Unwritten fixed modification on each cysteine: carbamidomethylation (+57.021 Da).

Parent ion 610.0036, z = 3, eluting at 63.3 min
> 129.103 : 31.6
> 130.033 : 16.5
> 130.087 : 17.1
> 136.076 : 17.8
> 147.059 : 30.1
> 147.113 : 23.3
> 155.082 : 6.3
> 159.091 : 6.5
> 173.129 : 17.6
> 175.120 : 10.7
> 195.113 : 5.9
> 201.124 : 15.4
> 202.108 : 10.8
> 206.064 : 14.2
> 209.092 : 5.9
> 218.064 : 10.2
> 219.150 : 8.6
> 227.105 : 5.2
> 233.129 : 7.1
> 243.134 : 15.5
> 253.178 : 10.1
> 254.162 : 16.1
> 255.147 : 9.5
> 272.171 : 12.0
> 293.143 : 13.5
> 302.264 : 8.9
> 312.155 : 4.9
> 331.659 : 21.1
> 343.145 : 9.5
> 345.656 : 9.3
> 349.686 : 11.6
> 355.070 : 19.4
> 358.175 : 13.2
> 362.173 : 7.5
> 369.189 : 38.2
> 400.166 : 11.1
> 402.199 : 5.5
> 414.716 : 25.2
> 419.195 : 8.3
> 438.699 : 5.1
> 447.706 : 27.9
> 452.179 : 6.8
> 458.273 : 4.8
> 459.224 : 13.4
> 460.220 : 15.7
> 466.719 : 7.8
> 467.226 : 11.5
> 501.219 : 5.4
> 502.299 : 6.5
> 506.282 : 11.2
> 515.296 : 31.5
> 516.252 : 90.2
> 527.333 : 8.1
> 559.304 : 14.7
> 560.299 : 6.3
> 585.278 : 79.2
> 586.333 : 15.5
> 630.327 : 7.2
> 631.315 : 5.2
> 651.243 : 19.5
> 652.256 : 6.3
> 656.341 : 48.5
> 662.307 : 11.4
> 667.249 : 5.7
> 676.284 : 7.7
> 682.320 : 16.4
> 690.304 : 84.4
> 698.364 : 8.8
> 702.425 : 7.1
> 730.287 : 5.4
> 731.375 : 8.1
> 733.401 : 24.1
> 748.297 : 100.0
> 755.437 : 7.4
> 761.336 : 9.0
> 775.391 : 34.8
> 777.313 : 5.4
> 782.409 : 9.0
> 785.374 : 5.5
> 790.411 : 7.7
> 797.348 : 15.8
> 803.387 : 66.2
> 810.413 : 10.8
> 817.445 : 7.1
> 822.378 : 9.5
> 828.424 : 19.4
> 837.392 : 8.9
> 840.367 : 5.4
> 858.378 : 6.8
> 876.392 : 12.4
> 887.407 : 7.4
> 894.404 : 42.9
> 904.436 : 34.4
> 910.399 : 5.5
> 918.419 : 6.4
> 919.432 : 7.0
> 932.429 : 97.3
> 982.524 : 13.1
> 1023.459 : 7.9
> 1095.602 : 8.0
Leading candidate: SILKEEGPGALFAGSVPR
Estimated confidence: 90%
Mods: none; Calculated mass: 1826.9890 Da; Precursor mass error: -0.0 ppm; Cleavages seen: 8 of 17; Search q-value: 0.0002; Species: Ectocarpus siliculosus; Residues whose order the peaks leave open: S1-I2, L3-A10, S15-V16
Fragment annotation:
a2: 173.129
y1: 175.120
b2: 201.124
y2-H2O: 254.162
y2-NH3: 255.147
y2: 272.171
y4: 458.273
y5: 515.296
y6: 586.333
y7: 733.401
b10: 982.524
b11: 1095.602

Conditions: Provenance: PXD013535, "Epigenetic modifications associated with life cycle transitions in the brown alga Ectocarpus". The origin of the sample is Ectocarpus siliculosus. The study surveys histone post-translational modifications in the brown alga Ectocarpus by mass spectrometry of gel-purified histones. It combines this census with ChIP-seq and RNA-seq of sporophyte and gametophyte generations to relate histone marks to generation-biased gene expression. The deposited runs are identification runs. Recorded for this sample: strain: Ec32; material: histones from isolated nuclei; extract: acid-extracted histones, SDS-PAGE gel band, protease digest. The proteins were cleaved with trypsin. Instrument = Q Exactive HF-X; fragmentation = HCD.